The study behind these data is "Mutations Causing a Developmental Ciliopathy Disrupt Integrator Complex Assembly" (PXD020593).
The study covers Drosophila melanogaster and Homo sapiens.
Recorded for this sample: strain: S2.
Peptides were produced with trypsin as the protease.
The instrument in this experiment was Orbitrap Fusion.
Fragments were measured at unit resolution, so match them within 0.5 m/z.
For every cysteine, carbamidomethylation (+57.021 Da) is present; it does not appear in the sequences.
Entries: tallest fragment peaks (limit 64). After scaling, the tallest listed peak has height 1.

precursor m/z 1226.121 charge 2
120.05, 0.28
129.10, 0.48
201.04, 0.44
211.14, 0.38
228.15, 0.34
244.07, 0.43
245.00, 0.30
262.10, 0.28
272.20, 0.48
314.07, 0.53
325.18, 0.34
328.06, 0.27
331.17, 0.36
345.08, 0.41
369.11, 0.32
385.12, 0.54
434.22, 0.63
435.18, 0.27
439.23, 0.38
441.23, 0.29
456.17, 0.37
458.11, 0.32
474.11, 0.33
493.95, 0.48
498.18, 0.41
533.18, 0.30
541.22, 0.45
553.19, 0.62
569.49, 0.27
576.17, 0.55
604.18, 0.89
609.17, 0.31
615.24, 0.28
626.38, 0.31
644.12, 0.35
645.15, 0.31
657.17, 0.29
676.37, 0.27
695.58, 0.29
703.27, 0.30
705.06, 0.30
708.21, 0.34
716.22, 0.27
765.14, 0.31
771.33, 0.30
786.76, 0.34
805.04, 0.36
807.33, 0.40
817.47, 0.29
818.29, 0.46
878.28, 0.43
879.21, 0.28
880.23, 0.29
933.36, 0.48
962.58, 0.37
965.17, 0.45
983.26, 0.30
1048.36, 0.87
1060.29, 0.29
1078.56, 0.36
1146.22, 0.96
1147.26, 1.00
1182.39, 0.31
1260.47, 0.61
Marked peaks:
| m/z | ion |
|---|---|
| 604.18 | y6 |
| 1048.36 | y10 |
| 434.22 | y4 |
| 1260.47 | y12 |
| 385.12 | b4 |
| 314.07 | b3 |
| 933.36 | y9 |
| 818.29 | y8 |
| 201.04 | b2 |
| 878.28 | b8 |
| 807.33 | b7 |
| 1078.56 | b10 |
| 644.12 | b6 |
| 533.18 | y5 |
| 703.27 | y7 |
| 1060.29 | b10-H2O or y20-H2O^2 |
| 879.21 | b8 M+1 |
Peptide matches:
#1 AELACVYASLILVDDDVAVTGEK, probability 99%
Calculated mass: 2450.2251 Da; Matched intensity: 32%; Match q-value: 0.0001; From protein: Large ribosomal subunit protein P1 (RpLP1, P08570); Residues: 5-27; Observed mass: 2450.227 Da; Order taken from the database: A1-E2, C5-V6, S9-L10, L12-V13, T20-K23